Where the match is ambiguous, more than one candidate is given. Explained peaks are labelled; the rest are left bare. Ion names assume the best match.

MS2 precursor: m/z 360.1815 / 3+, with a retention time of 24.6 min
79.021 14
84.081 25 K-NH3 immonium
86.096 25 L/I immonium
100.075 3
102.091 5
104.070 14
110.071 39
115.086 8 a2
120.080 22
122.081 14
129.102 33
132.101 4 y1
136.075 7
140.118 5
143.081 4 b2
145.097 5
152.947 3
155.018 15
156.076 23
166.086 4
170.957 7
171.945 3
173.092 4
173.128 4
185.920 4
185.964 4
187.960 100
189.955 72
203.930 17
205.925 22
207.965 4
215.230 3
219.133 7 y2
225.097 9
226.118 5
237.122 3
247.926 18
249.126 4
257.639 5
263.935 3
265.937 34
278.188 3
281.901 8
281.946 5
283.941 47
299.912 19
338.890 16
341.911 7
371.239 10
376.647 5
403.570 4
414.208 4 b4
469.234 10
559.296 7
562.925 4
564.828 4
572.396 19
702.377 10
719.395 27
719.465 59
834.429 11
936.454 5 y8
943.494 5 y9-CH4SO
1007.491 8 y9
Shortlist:
* AARDM[Oxidation]NGKSL [good, 90%]
Modified residues: oxidation on M5
Molecular formula: C42H75N15O16S
Precursor error: -0.9 ppm
Share of listed intensity explained: 10%
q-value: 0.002
Neutral mass: 1077.523 Da

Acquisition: The study covers Homo sapiens and Human immunodeficiency virus 1. HLA class I-peptide complexes immunoprecipitated with W6/32 from infected cells, acid-eluted, RP-HPLC pre-fractionated into odd/even pools; nanoLC C18 60 min gradient, Q Exactive HF-X DDA, HCD. Sample conditions: strain: CD4.221-C*12:02; material: B lymphoblastoid cells; treatment: HIV-1 NL4-3 infection; genotype: virus wild type; time: 3 days post infection; extract: HLA class I peptides (W6/32 immunoprecipitation); fraction: even fraction pool. Measurement was carried out with no protease digestion.